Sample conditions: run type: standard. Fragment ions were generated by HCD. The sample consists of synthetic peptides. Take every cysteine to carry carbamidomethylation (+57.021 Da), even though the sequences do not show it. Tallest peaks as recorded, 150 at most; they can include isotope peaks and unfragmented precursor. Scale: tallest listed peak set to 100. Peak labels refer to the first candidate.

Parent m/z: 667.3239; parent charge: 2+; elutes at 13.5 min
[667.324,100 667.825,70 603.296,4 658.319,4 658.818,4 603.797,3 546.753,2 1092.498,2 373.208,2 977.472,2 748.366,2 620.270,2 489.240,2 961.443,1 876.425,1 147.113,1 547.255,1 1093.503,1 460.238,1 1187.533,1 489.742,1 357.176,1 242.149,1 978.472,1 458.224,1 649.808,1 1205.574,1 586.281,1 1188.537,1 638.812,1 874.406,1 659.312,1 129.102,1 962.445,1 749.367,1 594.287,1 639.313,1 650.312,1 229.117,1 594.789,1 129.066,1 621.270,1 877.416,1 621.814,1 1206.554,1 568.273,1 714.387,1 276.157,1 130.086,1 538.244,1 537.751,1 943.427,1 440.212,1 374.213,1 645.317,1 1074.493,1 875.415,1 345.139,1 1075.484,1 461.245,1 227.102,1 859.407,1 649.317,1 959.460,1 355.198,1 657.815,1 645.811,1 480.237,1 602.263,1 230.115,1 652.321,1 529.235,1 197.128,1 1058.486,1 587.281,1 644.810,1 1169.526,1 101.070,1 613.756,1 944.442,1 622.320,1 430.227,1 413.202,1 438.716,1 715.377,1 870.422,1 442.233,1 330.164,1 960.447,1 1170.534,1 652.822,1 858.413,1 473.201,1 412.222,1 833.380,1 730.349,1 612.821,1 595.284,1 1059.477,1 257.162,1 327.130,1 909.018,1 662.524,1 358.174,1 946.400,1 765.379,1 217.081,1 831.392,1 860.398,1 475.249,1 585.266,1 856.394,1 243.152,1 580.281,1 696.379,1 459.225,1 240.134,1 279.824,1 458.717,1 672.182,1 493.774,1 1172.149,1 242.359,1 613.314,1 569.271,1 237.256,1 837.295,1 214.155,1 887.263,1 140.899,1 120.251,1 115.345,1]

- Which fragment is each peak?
  y1 +K 147.11; y2 +E 276.16; y3 +P 373.21; y4 +S 460.24; y5 +C 620.27; y6 +K 748.37; y7 +Q 876.43; y7^2+ 438.72; y8 +T 977.47; y8^2+ 489.24; y9 +D 1092.50; y9^2+ 546.75; y10 +L 1205.57; y10^2+ 603.30; y11^2+ +A 638.81; b2 +GA 129.07; b3 +L 242.15; b4 +D 357.18; b5 +T 458.22; b6 +Q 586.28; b8 +KC 874.41; b9 +S 961.44; b10 +P 1058.49; b11 +E 1187.53; y1-H2O 129.10; y1-NH3 130.09; y3-H2O 355.20; y4-H2O 442.23; y5-H2O 602.26; y6-H2O 730.35; y7-H2O 858.41; y8-H2O 959.46; y8-NH3 960.45; y8-H2O^2+ 480.24; y9-H2O 1074.49; y9-H2O^2+ 537.75; y9-NH3^2+ 538.24; y10-H2O^2+ 594.29; b5-H2O 440.21; b6-H2O 568.27; b8-H2O 856.39; b9-H2O 943.43; b11-H2O 1169.53; b11-H2O^2+ 585.27; a2 101.07; a3 214.16; a5 430.23; p-H2O^2+ 658.32; p^2+ 667.32; internal-DT 217.08; internal-PE 227.10; internal-LD 229.12; internal-TQ 230.12; internal-QK 257.16; internal-DTQ-H2O 327.13; internal-LDT 330.16; internal-DTQ 345.14; b3 13C 243.15; y3 13C 374.21; b5 13C 459.23; y4 13C 461.25; y8^2+ 13C 489.74; y9^2+ 13C 547.26; b6 13C 587.28; y10-H2O^2+ 13C 594.79; y10^2+ 13C 603.80; y5 13C 621.27; y11^2+ 13C 639.31; p-H2O^2+ 13C 658.82; p^2+ 13C 667.83; y6 13C 749.37; b8 13C 875.42; b9 13C 962.45; y8 13C 978.47; y9 13C 1093.50; b11-H2O 13C 1170.53; b11 13C 1188.54

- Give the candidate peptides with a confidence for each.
  GALDTQKCSPEK (confident)

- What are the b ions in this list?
  b2, b3, b4, b5, b6, b8, b9, b10 and b11.

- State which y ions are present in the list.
  y1, y2, y3, y4, y5, y6, y7, y8, y9, y10 and y11.

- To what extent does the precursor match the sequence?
  A theoretical m/z of 667.3245 puts the error at -0.8 ppm.